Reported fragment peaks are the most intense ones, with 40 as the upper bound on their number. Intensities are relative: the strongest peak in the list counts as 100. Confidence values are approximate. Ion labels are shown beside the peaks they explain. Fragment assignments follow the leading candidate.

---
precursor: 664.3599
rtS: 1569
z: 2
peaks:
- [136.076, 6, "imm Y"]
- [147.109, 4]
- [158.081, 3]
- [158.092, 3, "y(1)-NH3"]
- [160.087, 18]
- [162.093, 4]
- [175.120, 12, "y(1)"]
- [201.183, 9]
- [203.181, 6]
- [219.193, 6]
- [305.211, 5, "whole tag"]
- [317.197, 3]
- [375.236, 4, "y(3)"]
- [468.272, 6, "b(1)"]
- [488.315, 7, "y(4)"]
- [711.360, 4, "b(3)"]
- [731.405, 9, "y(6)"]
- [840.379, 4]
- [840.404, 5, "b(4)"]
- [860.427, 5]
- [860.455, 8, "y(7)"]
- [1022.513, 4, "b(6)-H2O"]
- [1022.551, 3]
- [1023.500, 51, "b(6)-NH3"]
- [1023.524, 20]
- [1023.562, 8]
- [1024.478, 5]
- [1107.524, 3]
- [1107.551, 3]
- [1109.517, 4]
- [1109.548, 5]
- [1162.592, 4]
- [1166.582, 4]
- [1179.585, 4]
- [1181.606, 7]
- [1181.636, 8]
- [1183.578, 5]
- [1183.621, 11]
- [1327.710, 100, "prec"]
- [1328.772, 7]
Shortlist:
1. (itraq8)-YENELSLR: confident, 99%
Mods: an iTRAQ 8-plex tag on the N-terminus | Molecular formula: C51[13C]7H94N15[15N]O19 | Calculated monoisotopic mass: 1326.7086 Da | Error: -2.5 ppm | Bonds covered: 6 of 7 | Source protein: Xanthine dehydrogenase/oxidase (Xdh, Q00519) | Protein positions: 602-609 | Protein's organism: Mus musculus | Residues the ladder does not order: S6-L7

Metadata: The sample analysed here came from Mus musculus. Recorded for this sample: material: cultured fibroblast cells; time: 24 h treatment; medium: DMEM with 10% fetal bovine serum; mixed in run: normal NIH-3T3 and Ras-transformed NIH-3T3 cells treated with vehicle (DMSO), geldanamycin, PU-H71 or pochoxime A. The sample was digested using trypsin. Mass spectrometer: TripleTOF 5600.